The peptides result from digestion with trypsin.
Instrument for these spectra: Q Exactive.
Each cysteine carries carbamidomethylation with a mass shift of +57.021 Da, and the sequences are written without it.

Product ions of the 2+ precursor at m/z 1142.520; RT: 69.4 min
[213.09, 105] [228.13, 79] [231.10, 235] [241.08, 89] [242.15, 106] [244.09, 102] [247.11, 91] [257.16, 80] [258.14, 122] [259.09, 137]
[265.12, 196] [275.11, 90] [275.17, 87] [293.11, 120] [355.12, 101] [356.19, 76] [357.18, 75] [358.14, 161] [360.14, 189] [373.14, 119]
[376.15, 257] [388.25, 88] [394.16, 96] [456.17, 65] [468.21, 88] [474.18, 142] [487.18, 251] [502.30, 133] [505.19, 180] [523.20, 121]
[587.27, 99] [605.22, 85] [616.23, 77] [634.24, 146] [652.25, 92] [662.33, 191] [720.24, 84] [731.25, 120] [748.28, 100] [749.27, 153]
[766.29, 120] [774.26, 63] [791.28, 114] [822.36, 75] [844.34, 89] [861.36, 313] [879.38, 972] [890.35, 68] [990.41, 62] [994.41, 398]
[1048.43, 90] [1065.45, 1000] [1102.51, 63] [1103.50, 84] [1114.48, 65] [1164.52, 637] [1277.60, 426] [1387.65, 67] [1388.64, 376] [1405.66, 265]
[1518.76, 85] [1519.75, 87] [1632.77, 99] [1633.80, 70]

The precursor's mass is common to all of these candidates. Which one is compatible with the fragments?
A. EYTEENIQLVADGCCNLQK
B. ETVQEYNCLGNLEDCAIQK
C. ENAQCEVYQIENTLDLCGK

Choice A (EYTEENIQLVADGCCNLQK). Series b and y, matched ions: 18 for A, 4 for B and 2 for C.

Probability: 0.99
Peak labels: 1065.45 is y9 | 879.38 is b7 | 1164.52 is y10 | 1277.60 is y11 | 994.41 is y8 | 1388.64 is b12-NH3 | 861.36 is b7-H2O | 1405.66 is b12 | 376.15 is b3-H2O | 231.10 is int TE | 265.12 is a2 | 662.33 is y5 | 360.14 is int TEE | 505.19 is b4-H2O | 749.27 is b6-NH3 | 634.24 is b5-H2O | 474.18 is int TEEN | 259.09 is int EE | 502.30 is y4 | 258.14 is y2-NH3 | 523.20 is b4 | 766.29 is b6 | 293.11 is b2 | 373.14 is int EEN | 242.15 is int IQ | 213.09 is int TE-H2O | 244.09 is int EN | 355.12 is int EEN-H2O | 748.28 is b6-H2O | 1632.77 is y14 | 394.16 is b3 | 652.25 is b5 | 1048.43 is y9-NH3 | 275.11 is b2-H2O | 241.08 is int EE-H2O | 388.25 is y3 | 275.17 is y2 | 1519.75 is y13 13C | 1518.76 is y13 | 1103.50 is b9-NH3 | 257.16 is y2-H2O | 228.13 is int NI | 356.19 is int NIQ | 357.18 is int ENI | 822.36 is y6 | 1387.65 is b12-H2O | 1102.51 is b9-H2O | 990.41 is b8-NH3